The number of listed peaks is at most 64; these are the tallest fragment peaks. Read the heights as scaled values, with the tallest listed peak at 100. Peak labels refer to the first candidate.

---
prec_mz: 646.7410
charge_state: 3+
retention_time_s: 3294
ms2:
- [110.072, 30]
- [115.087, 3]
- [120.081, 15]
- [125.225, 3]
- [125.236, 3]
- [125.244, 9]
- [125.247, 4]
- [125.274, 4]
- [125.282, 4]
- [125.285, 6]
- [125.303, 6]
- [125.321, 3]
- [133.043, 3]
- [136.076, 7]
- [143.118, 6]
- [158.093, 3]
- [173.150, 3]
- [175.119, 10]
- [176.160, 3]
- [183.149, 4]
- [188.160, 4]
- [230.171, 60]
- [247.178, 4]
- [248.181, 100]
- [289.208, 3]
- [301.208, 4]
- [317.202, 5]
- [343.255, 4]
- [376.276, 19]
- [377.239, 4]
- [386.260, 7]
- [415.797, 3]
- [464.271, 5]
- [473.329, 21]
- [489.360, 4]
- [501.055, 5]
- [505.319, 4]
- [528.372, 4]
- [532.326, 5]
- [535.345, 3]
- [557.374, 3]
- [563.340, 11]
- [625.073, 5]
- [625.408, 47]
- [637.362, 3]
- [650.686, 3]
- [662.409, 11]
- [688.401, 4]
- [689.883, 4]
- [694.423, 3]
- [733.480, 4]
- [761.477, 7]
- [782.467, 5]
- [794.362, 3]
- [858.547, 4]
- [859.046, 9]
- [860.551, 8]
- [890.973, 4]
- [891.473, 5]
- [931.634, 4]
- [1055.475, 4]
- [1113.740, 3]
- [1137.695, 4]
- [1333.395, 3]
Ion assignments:
m/z 120.08: imm F
m/z 230.17: tag ion
m/z 289.21: a1
m/z 317.20: b1
m/z 376.28: y1
m/z 415.80: y3++
m/z 464.27: b2
m/z 473.33: y2
m/z 535.35: a3
m/z 563.34: b3
m/z 625.41: parent-CH4SO+++
m/z 662.41: b4
m/z 733.48: a5
m/z 761.48: b5
m/z 931.63: y4
m/z 1113.74: y6-CH4SO
Hits:
1. [TMT6plex]-SFVVVM[Oxidation]VTK[TMT6plex]PK[TMT6plex] (confidence 99%)
Modifications: a TMT 6/10/11-plex tag on the N-terminus, oxidation on M6, a TMT 6/10/11-plex tag on K9 and a TMT 6/10/11-plex tag on K11; Molecular formula: C82[13C]12H159N16[15N]3O21S; Theoretical neutral mass: 1937.1992 Da; Precursor mass error: +1.0 ppm; Share of listed intensity explained: 40%; Backbone bonds with an ion: 9 of 10; Protein: UV excision repair protein RAD23 (RAD23B, A0A8C4Z0V1); Species: Gadus morhua; Observed mass: 1937.201 Da; Order taken from the database: M6-V7

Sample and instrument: Species: Gadus morhua. Recorded for this sample: material: liver. The peptides result from digestion with trypsin. Precursors were fragmented using HCD; instrument: Q Exactive.